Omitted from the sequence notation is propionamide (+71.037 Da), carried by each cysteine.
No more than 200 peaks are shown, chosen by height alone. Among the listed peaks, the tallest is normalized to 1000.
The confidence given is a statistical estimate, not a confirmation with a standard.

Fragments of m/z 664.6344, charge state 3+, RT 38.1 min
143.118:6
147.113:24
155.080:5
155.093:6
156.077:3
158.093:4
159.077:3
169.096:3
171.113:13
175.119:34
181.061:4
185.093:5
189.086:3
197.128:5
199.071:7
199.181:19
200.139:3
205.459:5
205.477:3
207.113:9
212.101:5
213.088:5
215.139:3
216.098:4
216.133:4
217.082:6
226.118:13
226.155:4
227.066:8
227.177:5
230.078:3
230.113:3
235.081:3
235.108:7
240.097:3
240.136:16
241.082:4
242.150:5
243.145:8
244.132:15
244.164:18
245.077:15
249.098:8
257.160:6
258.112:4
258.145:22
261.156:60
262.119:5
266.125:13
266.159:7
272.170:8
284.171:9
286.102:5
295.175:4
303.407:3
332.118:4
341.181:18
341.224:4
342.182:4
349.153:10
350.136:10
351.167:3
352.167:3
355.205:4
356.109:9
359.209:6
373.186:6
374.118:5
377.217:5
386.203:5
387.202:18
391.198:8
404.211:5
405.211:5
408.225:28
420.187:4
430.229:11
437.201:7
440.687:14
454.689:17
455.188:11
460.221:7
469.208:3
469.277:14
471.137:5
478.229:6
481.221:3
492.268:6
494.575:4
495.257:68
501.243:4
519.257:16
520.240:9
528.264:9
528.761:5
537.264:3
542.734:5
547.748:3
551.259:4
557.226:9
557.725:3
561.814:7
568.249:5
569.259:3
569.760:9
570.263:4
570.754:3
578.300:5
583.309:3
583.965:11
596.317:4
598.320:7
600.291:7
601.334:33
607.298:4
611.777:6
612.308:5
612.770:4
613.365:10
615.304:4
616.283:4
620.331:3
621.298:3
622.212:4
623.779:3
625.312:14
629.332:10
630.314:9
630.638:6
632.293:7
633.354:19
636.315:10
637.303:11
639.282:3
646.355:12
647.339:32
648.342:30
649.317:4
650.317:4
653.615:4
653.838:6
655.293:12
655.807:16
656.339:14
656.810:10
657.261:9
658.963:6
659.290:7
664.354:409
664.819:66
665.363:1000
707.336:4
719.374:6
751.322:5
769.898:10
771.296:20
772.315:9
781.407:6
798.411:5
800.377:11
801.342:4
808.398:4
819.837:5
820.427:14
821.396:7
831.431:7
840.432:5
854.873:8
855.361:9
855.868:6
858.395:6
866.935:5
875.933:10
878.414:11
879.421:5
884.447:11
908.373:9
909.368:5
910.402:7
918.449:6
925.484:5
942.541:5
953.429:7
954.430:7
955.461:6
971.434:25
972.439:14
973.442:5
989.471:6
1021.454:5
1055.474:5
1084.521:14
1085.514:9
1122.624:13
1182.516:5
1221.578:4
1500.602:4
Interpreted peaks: 147.11 y1 | 284.17 y2 | 355.21 y3 | 492.27 y4 | 607.30 y5 | 971.43 y8 | 1084.52 y9 | 1221.58 y10 | 266.13 b2 | 657.26 b5 | 771.30 b6 | 908.37 b7 | 454.69 b7^2 | 1021.45 b8 | 568.25 b9^2 | 611.78 b10^2 | 1500.60 b12 | 854.87 b14^2 | 420.19 y7-H2O^2 | 953.43 y8-H2O | 855.36 y14-NH3^2 | 249.10 b2-NH3 | 658.96 precursor-NH3^3 | 455.19 b7^2 iso1 | 855.87 y14-NH3^2 iso1 | 909.37 b7 iso1 | 954.43 y8-H2O iso1 | 972.44 y8 iso1 | 973.44 y8 iso2
First choice: HQEFDNHINSYDHAHK
How sure: 99%
Runners-up: none
PTMs: none; Molecular formula: C86H118N28O28; Precursor mass error: +7.2 ppm; Bond coverage: 12 of 15; Order not fixed by the main ion series: H1-Q2, E3-D5

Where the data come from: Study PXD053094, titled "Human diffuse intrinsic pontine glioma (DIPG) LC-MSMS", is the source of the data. The analysed material came from Homo sapiens. Sample details: material: anti-Flag immunoprecipitate from whole-cell lysate; extract: Flag affinity pull-down, SDS-PAGE gel bands. Enzyme: trypsin. Acquisition details: instrument Q Exactive HF, fragmentation HCD.